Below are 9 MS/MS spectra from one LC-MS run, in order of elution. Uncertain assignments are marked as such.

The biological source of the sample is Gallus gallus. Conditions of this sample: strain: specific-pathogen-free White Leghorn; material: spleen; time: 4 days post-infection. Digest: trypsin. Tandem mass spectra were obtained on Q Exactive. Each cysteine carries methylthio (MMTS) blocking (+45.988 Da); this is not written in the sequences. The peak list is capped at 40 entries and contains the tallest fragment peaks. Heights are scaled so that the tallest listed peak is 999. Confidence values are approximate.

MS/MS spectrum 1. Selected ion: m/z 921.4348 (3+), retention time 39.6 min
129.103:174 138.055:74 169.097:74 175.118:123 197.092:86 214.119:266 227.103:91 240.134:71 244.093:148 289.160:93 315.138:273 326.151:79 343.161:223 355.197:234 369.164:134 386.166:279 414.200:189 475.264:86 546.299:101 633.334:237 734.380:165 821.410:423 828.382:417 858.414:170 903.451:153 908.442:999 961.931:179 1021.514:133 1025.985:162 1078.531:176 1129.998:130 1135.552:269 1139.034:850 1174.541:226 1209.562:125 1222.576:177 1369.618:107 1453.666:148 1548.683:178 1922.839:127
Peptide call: VNEAAPEKPQDESGSSGGISSTSASVNR via the M+1 peak - near certain
Calculated monoisotopic mass: 2760.2798 Da
Cleavages seen: 18 of 27
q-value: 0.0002
Measured neutral mass: 2761.283 Da (M+1 peak)
Stretches of unproven order: V1-N2, P6-E7, P9-E12, S13-S16, S25-V26
Peaks accounted for: internal AP 169.097; y1 175.118; b2-NH3 197.092; b2 214.119; internal PE 227.103; internal AAP 240.134; internal NE 244.093; y2 289.160; b3 343.161; internal PEK 355.197; internal NEAA 386.166; b4 414.200; y4 475.264; y5 546.299; y6 633.334; y7 734.380; y8 821.410; y9 908.442; y20(2+) 961.931; y10 1021.514; y21(2+) 1025.985; y11 1078.531; y12 1135.552; y23(2+) 1139.034; y24(2+) 1174.541; y16 1453.666; y20 1922.839

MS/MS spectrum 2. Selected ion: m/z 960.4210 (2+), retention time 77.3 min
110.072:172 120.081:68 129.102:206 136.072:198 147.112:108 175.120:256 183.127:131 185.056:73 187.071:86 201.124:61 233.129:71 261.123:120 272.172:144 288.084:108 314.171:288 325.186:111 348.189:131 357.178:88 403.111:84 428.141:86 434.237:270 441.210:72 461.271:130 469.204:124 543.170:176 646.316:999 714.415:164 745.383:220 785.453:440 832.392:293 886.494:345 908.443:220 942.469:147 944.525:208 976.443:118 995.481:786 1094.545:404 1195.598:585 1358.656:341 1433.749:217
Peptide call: DN[Deamidated]GDGTYTVSYVPDTTGR via the M+1 peak - very likely
Calculated monoisotopic mass: 1917.8228 Da
Cleavages seen: 11 of 17
Measured neutral mass: 1918.827 Da (M+1 peak)
Stretches of unproven order: D1-G3, G5-T6, P13-D14, T15-G17
Peaks accounted for: y1 175.120; internal TV 201.124; b3 288.084; b4 403.111; y4 434.237; b6-H2O 543.170; y6 646.316; y7 745.383; y8 908.443; y9 995.481; y10 1094.545; y11 1195.598; y12 1358.656

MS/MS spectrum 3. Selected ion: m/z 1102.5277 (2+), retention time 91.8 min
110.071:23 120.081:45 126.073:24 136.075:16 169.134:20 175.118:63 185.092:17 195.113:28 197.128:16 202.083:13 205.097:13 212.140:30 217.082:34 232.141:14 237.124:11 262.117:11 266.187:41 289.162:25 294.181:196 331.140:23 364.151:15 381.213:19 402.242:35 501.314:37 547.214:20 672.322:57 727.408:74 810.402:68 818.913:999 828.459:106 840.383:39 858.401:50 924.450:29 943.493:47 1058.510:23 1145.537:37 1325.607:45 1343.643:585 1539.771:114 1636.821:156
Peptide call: SEFGGSPPVPTSDDTPEVLNR via the M+3 peak - near certain
Calculated monoisotopic mass: 2200.0284 Da
Cleavages seen: 14 of 20
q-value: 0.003
Measured neutral mass: 2203.041 Da (M+3 peak)
Stretches of unproven order: S1-E2, G4-S6, P8-V9, P10-T11, P16-E17
Peaks accounted for: imm F 120.081; internal PV-CO 169.134; y1 175.118; internal SP 185.092; internal PP 195.113; internal PV 197.128; internal GGS 202.083; internal FG 205.097; b2 217.082; internal FGG 262.117; y2 289.162; internal PPV 294.181; b3 364.151; internal SPPV 381.213; y3 402.242; y4 501.314; b6-H2O 547.214; y12(2+) 672.322; y6 727.408; y15-NH3(2+) 810.402; y15(2+) 818.913; y7 828.459; b9-H2O 840.383; b9 858.401; y8 943.493; y9 1058.510; y10 1145.537; y12 1343.643; y14 1539.771; y15 1636.821

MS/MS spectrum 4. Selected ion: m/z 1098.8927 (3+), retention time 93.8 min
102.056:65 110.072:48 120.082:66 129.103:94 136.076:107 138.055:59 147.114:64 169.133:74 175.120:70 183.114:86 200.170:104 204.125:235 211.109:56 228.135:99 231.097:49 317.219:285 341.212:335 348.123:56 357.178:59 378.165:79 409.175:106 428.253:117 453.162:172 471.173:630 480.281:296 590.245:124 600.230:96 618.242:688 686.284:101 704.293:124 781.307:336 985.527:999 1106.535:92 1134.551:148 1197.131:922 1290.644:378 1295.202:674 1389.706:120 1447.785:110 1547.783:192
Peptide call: QVESMEPVPTPQPPQAEPKPQPVLMESPPK via the M+2 peak - very likely
Calculated monoisotopic mass: 3291.6519 Da
Cleavages seen: 9 of 29
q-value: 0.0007
Measured neutral mass: 3293.656 Da (M+2 peak)
Stretches of unproven order: Q1-V2, S4-E6, P7-V8, P9-Q12, P13-E17, P18-E26
Peaks accounted for: imm E 102.056; y1-H2O 129.103; y1 147.114; b2-NH3 211.109; b2 228.135; y3 341.212; internal ESM 348.123; b3 357.178; y4 428.253; b6-H2O 686.284; b6 704.293; y18(2+) 985.527; y22(2+) 1197.131; y24(2+) 1295.202; y13 1447.785

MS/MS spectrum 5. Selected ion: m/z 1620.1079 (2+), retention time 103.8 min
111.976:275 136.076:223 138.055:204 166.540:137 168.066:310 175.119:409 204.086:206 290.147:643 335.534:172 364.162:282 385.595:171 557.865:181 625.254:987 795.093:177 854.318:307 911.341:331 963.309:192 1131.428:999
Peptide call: GGGGYDGGYGGFDDYGGYNNYGYGNDGYDDR via the M+2 peak - toss-up
Measured neutral mass: 3238.201 Da (M+2 peak)
Peaks accounted for: imm Y 136.076; y1 175.119; y2 290.147; y5 625.254; y7 854.318; y8 911.341; y10 1131.428

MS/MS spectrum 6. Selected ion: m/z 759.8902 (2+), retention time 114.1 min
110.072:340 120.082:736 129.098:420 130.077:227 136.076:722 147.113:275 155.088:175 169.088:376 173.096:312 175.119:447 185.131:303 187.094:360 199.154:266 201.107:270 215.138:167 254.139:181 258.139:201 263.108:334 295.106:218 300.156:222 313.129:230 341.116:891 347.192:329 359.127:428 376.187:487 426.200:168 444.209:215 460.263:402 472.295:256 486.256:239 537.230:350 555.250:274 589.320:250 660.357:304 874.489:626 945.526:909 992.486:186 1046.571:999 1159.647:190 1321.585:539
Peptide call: EGGDLTALTAELAEK via the M+1 peak - near certain
Calculated monoisotopic mass: 1516.7621 Da
Cleavages seen: 8 of 14
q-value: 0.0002
Measured neutral mass: 1517.766 Da (M+1 peak)
Stretches of unproven order: E1-D4, L8-T9, E11-L12, A13-E14
Peaks accounted for: y1 147.113; y3 347.192; y5 589.320; y6 660.357; y8 874.489; y9 945.526; y10 1046.571; y11 1159.647

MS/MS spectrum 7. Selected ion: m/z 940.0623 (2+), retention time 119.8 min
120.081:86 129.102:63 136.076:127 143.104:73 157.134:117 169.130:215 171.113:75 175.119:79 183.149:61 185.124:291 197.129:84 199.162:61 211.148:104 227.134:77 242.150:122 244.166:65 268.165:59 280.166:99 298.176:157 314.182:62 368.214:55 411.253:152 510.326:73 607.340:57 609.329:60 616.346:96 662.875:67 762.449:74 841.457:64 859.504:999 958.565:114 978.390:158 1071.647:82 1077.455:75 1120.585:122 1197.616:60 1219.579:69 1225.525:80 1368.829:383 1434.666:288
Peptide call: ALEPVPSIIVPPGPAPVPK via the M+1 peak - very likely
Calculated monoisotopic mass: 1877.1026 Da
Cleavages seen: 7 of 18
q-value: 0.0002
Measured neutral mass: 1878.110 Da (M+1 peak)
Stretches of unproven order: A1-V5, S7-I8, P12-V17, P18-K19
Peaks accounted for: y1-H2O 129.102; a2 157.134; y2 244.166; internal APV 268.165; internal PSI-H2O 280.166; internal PSI 298.176; internal PSIIV 510.326; b6 607.340; y8 762.449; y9 859.504; y10 958.565; y11 1071.647; y14 1368.829

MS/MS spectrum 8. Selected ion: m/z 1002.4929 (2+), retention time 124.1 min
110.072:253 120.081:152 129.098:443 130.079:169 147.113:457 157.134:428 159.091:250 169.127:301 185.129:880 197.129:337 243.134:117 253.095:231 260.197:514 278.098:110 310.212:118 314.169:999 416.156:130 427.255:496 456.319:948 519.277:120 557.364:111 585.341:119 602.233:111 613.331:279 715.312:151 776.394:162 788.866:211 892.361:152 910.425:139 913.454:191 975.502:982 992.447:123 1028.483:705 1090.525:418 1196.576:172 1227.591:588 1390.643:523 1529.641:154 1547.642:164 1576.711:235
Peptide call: AIELWYHDPACTTPVLK via the M+1 peak - near certain
Calculated monoisotopic mass: 2001.9692 Da
Cleavages seen: 12 of 16
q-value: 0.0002
Measured neutral mass: 2002.971 Da (M+1 peak)
Stretches of unproven order: A1-I2, P9-A10, C11-T12, P14-V15
Peaks accounted for: imm H 110.072; y1 147.113; a2 157.134; imm W 159.091; b2 185.129; internal PV 197.129; internal IE 243.134; internal HD 253.095; y2 260.197; internal PVL 310.212; b3 314.169; internal YHD 416.156; b4 427.255; y4 456.319; y5 557.364; a5 585.341; internal WYHD 602.233; b5 613.331; b6 776.394; y13(2+) 788.866; b7 913.454; y9 975.502; b8 1028.483; y10 1090.525; b10 1196.576; y11 1227.591; y12 1390.643; b13-H2O 1529.641; b13 1547.642; y13 1576.711

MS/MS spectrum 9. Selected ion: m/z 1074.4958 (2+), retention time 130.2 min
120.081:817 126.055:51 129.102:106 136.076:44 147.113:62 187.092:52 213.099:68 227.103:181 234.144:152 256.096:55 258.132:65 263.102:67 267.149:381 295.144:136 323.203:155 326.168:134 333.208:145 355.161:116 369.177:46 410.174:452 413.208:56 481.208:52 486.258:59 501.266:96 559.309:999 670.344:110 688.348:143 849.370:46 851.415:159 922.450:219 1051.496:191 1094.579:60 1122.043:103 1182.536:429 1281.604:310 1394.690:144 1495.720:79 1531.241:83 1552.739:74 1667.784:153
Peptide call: FFDAN[Deamidated]GTLVMEAYEPEVSK - very likely
Calculated monoisotopic mass: 2146.9769 Da
Mass error: +0.1 ppm
Cleavages seen: 13 of 18
Measured neutral mass: 2146.977 Da
Stretches of unproven order: N5-T7, P15-V17
Peaks accounted for: imm F 120.081; y1-H2O 129.102; imm Y 136.076; y1 147.113; internal EP 227.103; y2 234.144; internal FD 263.102; a2 267.149; b2 295.144; b3 410.174; b4 481.208; y5 559.309; y6-H2O 670.344; y6 688.348; b8-H2O 849.370; y7 851.415; y8 922.450; y9 1051.496; y10 1182.536; y11 1281.604; y12 1394.690; y15 1667.784